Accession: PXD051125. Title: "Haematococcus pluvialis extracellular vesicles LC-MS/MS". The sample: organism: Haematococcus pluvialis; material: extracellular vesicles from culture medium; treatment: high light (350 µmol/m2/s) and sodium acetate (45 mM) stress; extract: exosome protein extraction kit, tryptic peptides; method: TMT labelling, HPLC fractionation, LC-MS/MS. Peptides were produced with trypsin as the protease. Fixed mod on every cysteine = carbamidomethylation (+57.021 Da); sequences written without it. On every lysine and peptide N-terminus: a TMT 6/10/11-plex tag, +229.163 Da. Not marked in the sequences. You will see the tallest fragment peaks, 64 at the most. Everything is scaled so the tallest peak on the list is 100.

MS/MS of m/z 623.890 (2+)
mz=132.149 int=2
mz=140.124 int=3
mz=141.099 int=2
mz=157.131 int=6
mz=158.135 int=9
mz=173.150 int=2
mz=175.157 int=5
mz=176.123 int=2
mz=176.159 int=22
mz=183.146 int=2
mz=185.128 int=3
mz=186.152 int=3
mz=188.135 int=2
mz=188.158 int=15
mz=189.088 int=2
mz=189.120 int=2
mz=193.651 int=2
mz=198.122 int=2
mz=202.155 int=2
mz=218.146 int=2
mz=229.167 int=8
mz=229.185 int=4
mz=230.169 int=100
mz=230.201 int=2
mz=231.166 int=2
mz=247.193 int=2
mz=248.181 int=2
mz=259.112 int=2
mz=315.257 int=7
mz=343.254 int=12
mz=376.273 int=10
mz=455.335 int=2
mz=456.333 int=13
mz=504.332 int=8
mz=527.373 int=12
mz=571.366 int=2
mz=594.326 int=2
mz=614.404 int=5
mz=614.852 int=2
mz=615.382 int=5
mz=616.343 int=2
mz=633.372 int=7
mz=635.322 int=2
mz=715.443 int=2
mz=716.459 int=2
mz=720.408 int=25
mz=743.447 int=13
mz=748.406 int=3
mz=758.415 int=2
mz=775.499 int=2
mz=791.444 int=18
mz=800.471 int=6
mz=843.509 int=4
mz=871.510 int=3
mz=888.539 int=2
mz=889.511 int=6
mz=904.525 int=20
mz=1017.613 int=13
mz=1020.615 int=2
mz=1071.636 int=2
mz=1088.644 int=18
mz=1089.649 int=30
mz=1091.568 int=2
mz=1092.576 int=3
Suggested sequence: LLASEGAK (firm)
Molecular formula: C50[13C]8H101N11[15N]2O16
Monoisotopic mass: 1245.7698 Da
Matched intensity: 57%
Bond coverage: 7 of 7
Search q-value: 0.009
Observed mass: 1245.765 Da
Residues whose order the peaks leave open: none
Peak assignments:
mz=132.149 int=2 ?
mz=140.124 int=3 ?
mz=141.099 int=2 ?
mz=157.131 int=6 ?
mz=158.135 int=9 ?
mz=173.150 int=2 ?
mz=175.157 int=5 ?
mz=176.123 int=2 ?
mz=176.159 int=22 ?
mz=183.146 int=2 ?
mz=185.128 int=3 ?
mz=186.152 int=3 ?
mz=188.135 int=2 ?
mz=188.158 int=15 ?
mz=189.088 int=2 ?
mz=189.120 int=2 ?
mz=193.651 int=2 ?
mz=198.122 int=2 ?
mz=202.155 int=2 ?
mz=218.146 int=2 ?
mz=229.167 int=8 ?
mz=229.185 int=4 ?
mz=230.169 int=100 whole tag
mz=230.201 int=2 ?
mz=231.166 int=2 ?
mz=247.193 int=2 ?
mz=248.181 int=2 ?
mz=259.112 int=2 ?
mz=315.257 int=7 a1
mz=343.254 int=12 b1
mz=376.273 int=10 y1
mz=455.335 int=2 ?
mz=456.333 int=13 b2
mz=504.332 int=8 y3
mz=527.373 int=12 b3
mz=571.366 int=2 ?
mz=594.326 int=2 ?
mz=614.404 int=5 b4
mz=614.852 int=2 ?
mz=615.382 int=5 prec-NH3++
mz=616.343 int=2 y4-NH3
mz=633.372 int=7 y4
mz=635.322 int=2 ?
mz=715.443 int=2 ?
mz=716.459 int=2 ?
mz=720.408 int=25 y5
mz=743.447 int=13 b5
mz=748.406 int=3 ?
mz=758.415 int=2 ?
mz=775.499 int=2 ?
mz=791.444 int=18 y6
mz=800.471 int=6 b6
mz=843.509 int=4 a7
mz=871.510 int=3 b7
mz=888.539 int=2 ?
mz=889.511 int=6 ?
mz=904.525 int=20 y7
mz=1017.613 int=13 ?
mz=1020.615 int=2 ?
mz=1071.636 int=2 ?
mz=1088.644 int=18 ?
mz=1089.649 int=30 ?
mz=1091.568 int=2 ?
mz=1092.576 int=3 ?